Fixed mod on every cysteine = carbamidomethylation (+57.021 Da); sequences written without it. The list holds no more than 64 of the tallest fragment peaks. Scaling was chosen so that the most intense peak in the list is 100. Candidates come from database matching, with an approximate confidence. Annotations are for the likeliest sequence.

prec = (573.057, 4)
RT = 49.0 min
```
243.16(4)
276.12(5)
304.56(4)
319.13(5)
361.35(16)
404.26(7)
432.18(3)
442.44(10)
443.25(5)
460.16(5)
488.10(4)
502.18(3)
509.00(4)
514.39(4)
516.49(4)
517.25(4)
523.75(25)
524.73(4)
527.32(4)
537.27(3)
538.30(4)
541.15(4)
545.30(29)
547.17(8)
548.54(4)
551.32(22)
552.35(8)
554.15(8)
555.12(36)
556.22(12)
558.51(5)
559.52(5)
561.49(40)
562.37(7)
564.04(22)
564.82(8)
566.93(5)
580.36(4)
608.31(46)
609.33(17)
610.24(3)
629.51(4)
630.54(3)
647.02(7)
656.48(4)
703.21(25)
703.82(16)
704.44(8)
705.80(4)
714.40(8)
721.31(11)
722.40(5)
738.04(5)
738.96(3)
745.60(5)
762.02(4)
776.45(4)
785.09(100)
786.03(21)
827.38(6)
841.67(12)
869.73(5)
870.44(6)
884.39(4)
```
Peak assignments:
m/z 361.35: y6²⁺
m/z 404.26: y3
m/z 523.75: b13³⁺
m/z 551.32: y4
m/z 552.35: y4 M+1
m/z 561.49: b14³⁺
m/z 564.04: y9²⁺
m/z 608.31: y5
m/z 609.33: y5 M+1
m/z 703.82: b12²⁺
m/z 714.40: y11²⁺
m/z 721.31: y6
m/z 722.40: y6 M+1
m/z 785.09: b13²⁺
m/z 841.67: b14²⁺
m/z 884.39: y7
Candidates:
* HVVKN(deam)GLLWDELYIGFQTR - 90%
PTMs: deamidation on N5 | Theoretical neutral mass: 2288.1954 Da | Share of listed intensity explained: 52% | Cleavages seen: 7 of 18 | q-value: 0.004 | Precursor neutral mass: 2288.199 Da | Order not shown by the fragments: H1-L8, W9-D10, E11-L12, Q17-R19

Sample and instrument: Recorded for this sample: run type: standard; material: synthetic tryptic peptide pool. Precursors were fragmented using CID; instrument: Orbitrap Fusion ETD. Expect fragment mass errors of up to 0.5 m/z. These are synthetic peptides, not a digest.